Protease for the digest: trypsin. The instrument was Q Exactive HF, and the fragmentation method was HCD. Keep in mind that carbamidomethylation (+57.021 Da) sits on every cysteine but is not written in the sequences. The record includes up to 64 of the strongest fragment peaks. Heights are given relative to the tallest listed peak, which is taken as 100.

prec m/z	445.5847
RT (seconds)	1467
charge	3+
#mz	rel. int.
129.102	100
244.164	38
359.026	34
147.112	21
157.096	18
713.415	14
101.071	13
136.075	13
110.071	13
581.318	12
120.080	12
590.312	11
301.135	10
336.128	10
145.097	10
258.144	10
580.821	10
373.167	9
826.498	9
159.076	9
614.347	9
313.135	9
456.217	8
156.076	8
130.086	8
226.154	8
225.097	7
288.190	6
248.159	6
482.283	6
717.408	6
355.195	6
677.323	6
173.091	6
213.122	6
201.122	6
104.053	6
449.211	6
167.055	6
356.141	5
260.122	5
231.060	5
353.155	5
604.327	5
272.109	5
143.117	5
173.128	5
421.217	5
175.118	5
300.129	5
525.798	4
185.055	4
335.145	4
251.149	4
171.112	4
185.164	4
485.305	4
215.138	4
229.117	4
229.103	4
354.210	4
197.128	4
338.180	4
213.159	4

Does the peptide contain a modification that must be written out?
No, there is none to report.

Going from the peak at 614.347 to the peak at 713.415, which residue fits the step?
Gap of 99.068 observed, consistent with residue mass 99.068 for valine (V).

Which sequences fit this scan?
1) GVQSHLVEIQPK, probability 0.99

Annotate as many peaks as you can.
Q immonium (101.071) | H immonium (110.071) | a2 (129.102) | y1-NH3 (130.086) | y1 (147.112) | b2 (157.096) | internal LV-CO (185.164) | internal VE-CO (201.122) | internal LV (213.159) | internal SH (225.097) | y2-H2O (226.154) | internal VE (229.117) | y2 (244.164) | internal HL (251.149) | internal QSH-H2O (335.145) | internal SHL (338.180) | internal QSH (353.155) | y3-H2O (354.210) | y3-NH3 (355.195) | y8^2+ (482.283) | y4 (485.305) | y9^2+ (525.798) | y10-H2O^2+ (580.821) | y10-NH3^2+ (581.318) | y5 (614.347) | y6 (713.415) | y7 (826.498)

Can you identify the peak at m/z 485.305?
The ion observed at m/z 485.305 is y4. It represents the last 4 residues (IQPK), charge 1+.

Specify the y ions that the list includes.
y1, y2, y4, y5, y6, y7, y8 and y9.

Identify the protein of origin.
LOW QUALITY PROTEIN: dynein heavy chain 8, axonemal-like (LOC116303772, A0A6P8ISM8, Actinia tenebrosa), residues 1242 to 1253.